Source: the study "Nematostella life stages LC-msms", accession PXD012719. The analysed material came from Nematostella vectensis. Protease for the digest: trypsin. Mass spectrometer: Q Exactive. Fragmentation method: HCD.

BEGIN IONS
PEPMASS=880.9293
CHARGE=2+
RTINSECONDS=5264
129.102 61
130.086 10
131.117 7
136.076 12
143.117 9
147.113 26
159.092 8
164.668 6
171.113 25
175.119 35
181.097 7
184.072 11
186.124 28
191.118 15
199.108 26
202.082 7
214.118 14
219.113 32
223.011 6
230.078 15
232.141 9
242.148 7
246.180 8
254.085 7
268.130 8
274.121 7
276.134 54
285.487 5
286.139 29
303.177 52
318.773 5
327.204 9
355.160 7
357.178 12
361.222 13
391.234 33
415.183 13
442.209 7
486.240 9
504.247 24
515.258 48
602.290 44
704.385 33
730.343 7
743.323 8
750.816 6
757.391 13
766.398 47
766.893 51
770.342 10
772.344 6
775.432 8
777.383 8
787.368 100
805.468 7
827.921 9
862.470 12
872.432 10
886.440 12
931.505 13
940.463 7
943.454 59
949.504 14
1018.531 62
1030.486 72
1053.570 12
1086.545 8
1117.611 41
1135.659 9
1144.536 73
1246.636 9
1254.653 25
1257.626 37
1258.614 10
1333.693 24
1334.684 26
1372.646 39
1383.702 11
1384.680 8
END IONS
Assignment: FAGLDLNSGVGQSPDAGR
Conf.: almost certain
Elemental formula: C74H117N23O27
Calculated mass: 1759.8489 Da
Precursor error: -2.8 ppm
Intensity explained: 50%
Bonds covered: 15 of 17
From protein: RNA helicase (NEMVEDRAFT_v1g235676, A7SM49)
Protein's organism: Nematostella vectensis
Residues whose order the peaks leave open: F1-A2, P14-D15
Fragment annotation:
175.119 → y1
232.141 → y2
303.177 → y3
515.258 → y5
602.290 → y6
730.343 → y7
787.368 → y8
886.440 → y9
943.454 → y10
1030.486 → y11
1144.536 → y12
1257.626 → y13
1372.646 → y14
219.113 → b2
276.134 → b3
504.247 → b5
770.342 → y8-17
486.240 → b5-18
191.118 → a2
143.117 → int. GL-28
171.113 → int. GL
184.072 → int. NS-18
202.082 → int. NS
214.118 → int. GVG
242.148 → int. AGL
286.139 → int. GLD
357.178 → int. AGLD